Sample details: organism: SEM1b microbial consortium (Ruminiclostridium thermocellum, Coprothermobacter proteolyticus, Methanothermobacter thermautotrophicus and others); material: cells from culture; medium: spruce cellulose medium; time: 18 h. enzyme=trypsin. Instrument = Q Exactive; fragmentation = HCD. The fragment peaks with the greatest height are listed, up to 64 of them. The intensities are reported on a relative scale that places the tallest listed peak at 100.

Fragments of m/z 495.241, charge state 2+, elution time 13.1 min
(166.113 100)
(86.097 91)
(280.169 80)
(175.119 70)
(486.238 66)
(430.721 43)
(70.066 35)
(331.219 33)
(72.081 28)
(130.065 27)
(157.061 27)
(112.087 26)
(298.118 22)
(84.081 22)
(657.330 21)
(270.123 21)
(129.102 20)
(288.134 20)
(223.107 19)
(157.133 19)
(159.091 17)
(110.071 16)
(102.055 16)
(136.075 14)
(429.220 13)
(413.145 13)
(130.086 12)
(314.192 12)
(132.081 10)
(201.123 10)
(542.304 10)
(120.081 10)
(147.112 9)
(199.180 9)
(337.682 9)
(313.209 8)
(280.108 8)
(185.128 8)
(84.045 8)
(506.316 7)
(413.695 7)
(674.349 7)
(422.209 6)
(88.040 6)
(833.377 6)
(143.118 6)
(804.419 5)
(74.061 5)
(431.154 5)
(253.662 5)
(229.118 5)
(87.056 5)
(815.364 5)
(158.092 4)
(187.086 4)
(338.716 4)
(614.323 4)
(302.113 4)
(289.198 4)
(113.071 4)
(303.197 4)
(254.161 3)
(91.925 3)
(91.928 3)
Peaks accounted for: 84.045 is immonium E-H2O; 86.097 is immonium L/I; 88.040 is immonium D; 102.055 is a1; 112.087 is immonium R-NH3; 158.092 is y1-NH3; 159.091 is immonium W; 175.119 is y1; 201.123 is DL-CO internal; 229.118 is DL internal; 280.169 is y4 2+; 288.134 is a2; 298.118 is b2-H2O; 302.113 is WD internal; 313.209 is y2-H2O; 314.192 is y2-NH3; 331.219 is y2; 337.682 is y5 2+; 413.145 is b3-H2O; 422.209 is y6-NH3 2+; 429.220 is y3-NH3; 430.721 is y6 2+; 431.154 is b3; 486.238 is precursor-H2O 2+; 542.304 is y4-NH3; 657.330 is y5-NH3; 674.349 is y5; 815.364 is b6
Candidate sequences:
1. EWDLDRR - 0.90
PTMs: none
Backbone bonds with an ion: 5 of 6
Protein: Glucose-1-phosphate adenylyltransferase, GlgD subunit (Cthe_3167, A3DK83)
Protein's organism: Acetivibrio thermocellus
Neutral mass: 988.467 Da
Order not shown by the fragments: L4-D5